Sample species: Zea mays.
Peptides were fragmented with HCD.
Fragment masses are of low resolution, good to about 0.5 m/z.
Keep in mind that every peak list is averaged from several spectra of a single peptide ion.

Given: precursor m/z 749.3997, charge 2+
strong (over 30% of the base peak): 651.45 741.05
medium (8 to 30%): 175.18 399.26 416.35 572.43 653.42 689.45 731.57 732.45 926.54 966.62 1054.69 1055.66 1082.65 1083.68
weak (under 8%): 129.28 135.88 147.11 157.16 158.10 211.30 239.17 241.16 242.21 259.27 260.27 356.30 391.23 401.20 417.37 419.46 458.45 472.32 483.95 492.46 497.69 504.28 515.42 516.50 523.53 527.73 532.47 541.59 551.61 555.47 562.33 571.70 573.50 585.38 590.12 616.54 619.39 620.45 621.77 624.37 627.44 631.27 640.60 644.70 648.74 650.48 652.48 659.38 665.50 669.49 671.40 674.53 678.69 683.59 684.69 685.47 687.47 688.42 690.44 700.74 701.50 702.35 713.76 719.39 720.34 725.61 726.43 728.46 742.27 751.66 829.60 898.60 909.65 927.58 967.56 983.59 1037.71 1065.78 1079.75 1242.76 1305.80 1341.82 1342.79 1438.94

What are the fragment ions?
y1 +R (175.18) | y4 +PGS (416.35) | y6 +GV (572.43) | y7 +E (701.50) | y8 +Q (829.60) | y9 +H (966.62) | y10 +L (1079.75) | y11 +Y (1242.76) | y12 +V (1341.82) | b3 +RVY (419.46) | b4 +L (532.47) | b5 +H (669.49) | b7 +QE (926.54) | b8 +G (983.59) | b9 +V (1082.65) | y4-NH3 (399.26) | y6-NH3 (555.47) | b2-NH3 (239.17) | b5-H2O (651.45) | b7-NH3 (909.65) | b12-H2O (1305.80) | b12-H2O++ (653.42) | a1 (129.28) | a7 (898.60) | a9 (1054.69) | y4 isotope (417.37) | y6 isotope (573.50) | y7 isotope (702.35) | b7 isotope (927.58) | y9 isotope (967.56) | b9 isotope (1083.68) | y12 isotope (1342.79)

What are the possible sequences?
RVYLHQEGVPGSR
Chance of being right: 99%

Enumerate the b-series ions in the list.
b3, b4, b5, b7, b8 and b9.

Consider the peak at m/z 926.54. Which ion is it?
It is b7 at m/z 926.54: the first 7 residues (RVYLHQE), charge 1+.

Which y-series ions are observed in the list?
y1, y4, y6, y7, y8, y9, y10, y11 and y12.